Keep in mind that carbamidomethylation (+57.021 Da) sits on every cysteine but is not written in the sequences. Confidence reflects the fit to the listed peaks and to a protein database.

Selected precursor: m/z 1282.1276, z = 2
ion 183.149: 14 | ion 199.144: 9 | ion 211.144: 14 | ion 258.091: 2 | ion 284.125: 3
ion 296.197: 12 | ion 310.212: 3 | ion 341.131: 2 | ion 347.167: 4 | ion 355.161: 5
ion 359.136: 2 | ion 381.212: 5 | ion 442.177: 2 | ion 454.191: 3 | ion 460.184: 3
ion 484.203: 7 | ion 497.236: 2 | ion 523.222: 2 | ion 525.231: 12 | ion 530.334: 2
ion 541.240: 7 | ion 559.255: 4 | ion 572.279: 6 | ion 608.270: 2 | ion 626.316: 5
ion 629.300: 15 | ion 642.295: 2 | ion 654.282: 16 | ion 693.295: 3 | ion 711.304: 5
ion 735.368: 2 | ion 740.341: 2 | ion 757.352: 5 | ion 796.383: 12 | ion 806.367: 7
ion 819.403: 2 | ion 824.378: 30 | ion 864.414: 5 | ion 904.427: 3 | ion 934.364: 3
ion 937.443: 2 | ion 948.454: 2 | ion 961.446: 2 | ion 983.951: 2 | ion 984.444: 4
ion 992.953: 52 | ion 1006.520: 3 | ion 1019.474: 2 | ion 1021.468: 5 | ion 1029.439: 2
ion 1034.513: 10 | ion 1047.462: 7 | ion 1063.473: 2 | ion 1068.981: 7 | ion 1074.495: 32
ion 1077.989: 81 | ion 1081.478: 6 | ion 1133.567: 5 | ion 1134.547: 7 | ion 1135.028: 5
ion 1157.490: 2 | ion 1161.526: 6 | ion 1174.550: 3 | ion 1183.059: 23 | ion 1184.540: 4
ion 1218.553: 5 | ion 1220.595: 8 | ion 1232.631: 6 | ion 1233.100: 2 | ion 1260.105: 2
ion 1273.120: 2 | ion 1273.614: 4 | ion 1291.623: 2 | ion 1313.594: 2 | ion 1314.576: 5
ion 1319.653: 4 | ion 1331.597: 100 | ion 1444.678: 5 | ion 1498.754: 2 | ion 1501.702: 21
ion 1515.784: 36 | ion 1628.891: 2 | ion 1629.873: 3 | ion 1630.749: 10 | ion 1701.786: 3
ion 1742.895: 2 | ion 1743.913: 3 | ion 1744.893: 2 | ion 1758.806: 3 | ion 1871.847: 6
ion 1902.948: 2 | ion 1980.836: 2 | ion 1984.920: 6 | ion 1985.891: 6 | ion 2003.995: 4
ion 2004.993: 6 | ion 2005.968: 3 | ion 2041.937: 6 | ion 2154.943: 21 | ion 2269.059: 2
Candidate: VVPLP[Oxidation]GP[Oxidation]P[Oxidation]GAEGLP[Oxidation]GSP[Oxidation]GFQGPQGDR
ID confidence: 90%
Could also be: -
Mods: oxidation on P5, oxidation on P7, oxidation on P8, oxidation on P14 and oxidation on P17
Chemical formula: C111H171N31O39
Error: +2.2 ppm
Matched intensity: 63%
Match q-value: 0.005
Order not shown by the fragments: P22-Q23, G24-R26
Peak annotations:
  1331.597 y13
  1077.989 y22^2+
  992.953 y20^2+
  1074.495 y10
  1183.059 y24^2+
  1501.702 y15
  629.300 y6
  211.144 PL internal
  183.149 PL-28 internal
  525.231 P[Oxidation]GP[Oxidation]P[Oxidation]GA internal
  296.197 b3
  1630.749 y16
  199.144 b2
  484.203 P[Oxidation]P[Oxidation]GAE internal
  1068.981 y22-18^2+
  1871.847 y19
  2041.937 y21
  1984.920 y20
  1161.526 y11
  572.279 y5
  1021.468 y21^2+
  1218.553 y12
  757.352 y7
  381.212 PLP[Oxidation]G internal
  1314.576 y13-17
  355.161 P[Oxidation]P[Oxidation]GA internal
  1444.678 y14
  984.444 y20-17^2+
  1273.614 precursor-17^2+
  347.167 y3
  310.212 VPL internal
  1758.806 y18
  284.125 P[Oxidation]GP[Oxidation] internal
  1174.550 y24-17^2+
  454.191 P[Oxidation]GP[Oxidation]P[Oxidation]G internal
  904.427 y8
  1701.786 y17
  961.446 y9
  983.951 y20-18^2+
  1273.120 precursor-18^2+
  1313.594 y13-18

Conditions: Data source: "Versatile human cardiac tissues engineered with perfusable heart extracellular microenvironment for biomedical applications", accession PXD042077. Sample species: Sus scrofa domesticus. Decellularized porcine heart extracellular matrix (HEM) hydrogel, used as a scaffold for engineered human cardiac tissues, was profiled by bottom-up proteomics. The design tests reproducibility across production batches from one donor (A#1–A#3) and across different donor hearts (A, B, C). Protein digestion was performed with trypsin. Run on Q Exactive HF, fragmented with HCD.